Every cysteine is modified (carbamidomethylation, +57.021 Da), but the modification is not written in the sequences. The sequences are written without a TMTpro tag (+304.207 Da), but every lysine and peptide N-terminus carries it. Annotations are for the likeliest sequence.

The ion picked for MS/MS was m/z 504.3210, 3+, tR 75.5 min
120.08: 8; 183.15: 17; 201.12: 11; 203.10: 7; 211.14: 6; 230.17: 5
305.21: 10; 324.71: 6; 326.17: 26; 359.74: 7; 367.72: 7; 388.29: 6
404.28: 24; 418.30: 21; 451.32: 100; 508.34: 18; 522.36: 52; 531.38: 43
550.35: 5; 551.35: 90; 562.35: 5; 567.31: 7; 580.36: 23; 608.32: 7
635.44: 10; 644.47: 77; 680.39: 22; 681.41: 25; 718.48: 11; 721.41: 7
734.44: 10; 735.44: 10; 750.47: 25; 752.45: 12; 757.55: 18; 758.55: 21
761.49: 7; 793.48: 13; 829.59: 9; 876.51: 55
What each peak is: 451.32 y1; 522.36 y2; 635.44 y3; 750.47 y4; 404.28 b1; 551.35 b2; 761.49 b4; 876.51 b5; 183.15 int PI-CO; 211.14 int PI; 326.17 int PID; 120.08 imm. F; 305.21 whole tag
Putative peptide: VFPIDLAK (prob. 99%)
Chemical formula: C60[13C]14H121N11[15N]4O17
Stretches of unproven order: P3-I4

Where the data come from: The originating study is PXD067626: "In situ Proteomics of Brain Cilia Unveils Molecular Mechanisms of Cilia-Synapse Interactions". Organism(s): Mus musculus. Recorded for this sample: extract: streptavidin-enriched biotinylated proteins; fraction: fraction 10. Proteolysis: trypsin. Fragment ions were generated by HCD.